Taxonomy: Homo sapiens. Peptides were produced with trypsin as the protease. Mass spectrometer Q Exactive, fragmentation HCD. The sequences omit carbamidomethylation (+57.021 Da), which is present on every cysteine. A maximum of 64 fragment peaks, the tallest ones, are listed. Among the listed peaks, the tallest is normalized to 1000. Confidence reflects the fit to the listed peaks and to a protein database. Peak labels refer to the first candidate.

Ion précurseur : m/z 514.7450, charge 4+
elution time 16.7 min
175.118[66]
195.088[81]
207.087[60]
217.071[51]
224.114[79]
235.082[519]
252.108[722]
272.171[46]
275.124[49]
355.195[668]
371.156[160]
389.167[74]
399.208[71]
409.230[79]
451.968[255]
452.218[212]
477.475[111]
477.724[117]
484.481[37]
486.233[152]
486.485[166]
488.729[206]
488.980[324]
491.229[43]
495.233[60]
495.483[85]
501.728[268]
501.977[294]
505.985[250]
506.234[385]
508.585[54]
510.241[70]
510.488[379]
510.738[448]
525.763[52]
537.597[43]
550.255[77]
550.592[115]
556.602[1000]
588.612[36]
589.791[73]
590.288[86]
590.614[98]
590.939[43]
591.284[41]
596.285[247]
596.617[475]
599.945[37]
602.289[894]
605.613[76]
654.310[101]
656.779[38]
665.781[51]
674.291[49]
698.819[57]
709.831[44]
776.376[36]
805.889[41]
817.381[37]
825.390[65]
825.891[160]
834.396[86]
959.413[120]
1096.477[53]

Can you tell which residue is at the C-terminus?
It is arginine (R).

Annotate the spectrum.
556.602 is y15³⁺; 602.289 is y16³⁺; 252.108 is b2; 355.195 is y6²⁺; 235.082 is b2-NH3; 510.738 is prec-NH3⁴⁺ 13C; 510.488 is prec-NH3⁴⁺; 451.968 is y16⁴⁺; 452.218 is y16⁴⁺ 13C; 486.485 is y17⁴⁺ 13C; 825.891 is y15-NH3²⁺; 371.156 is b3-H2O; 486.233 is y17⁴⁺; 654.310 is y11-NH3²⁺; 834.396 is y15²⁺; 590.288 is y10-NH3²⁺ 13C; 195.088 is b3²⁺; 224.114 is a2; 409.230 is y3; 389.167 is b3; 589.791 is y10-NH3²⁺; 399.208 is y10³⁺; 510.241 is prec-H2O⁴⁺; 175.118 is y1; 825.390 is y15-H2O²⁺; 508.585 is y13³⁺; 525.763 is y9-NH3²⁺; 665.781 is b12-NH3²⁺; 275.124 is int. HH; 674.291 is b12²⁺; 272.171 is y2; 537.597 is y14³⁺; 805.889 is y14²⁺

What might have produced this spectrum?
NHHGSAQEQSRDGSRHPR (0.99)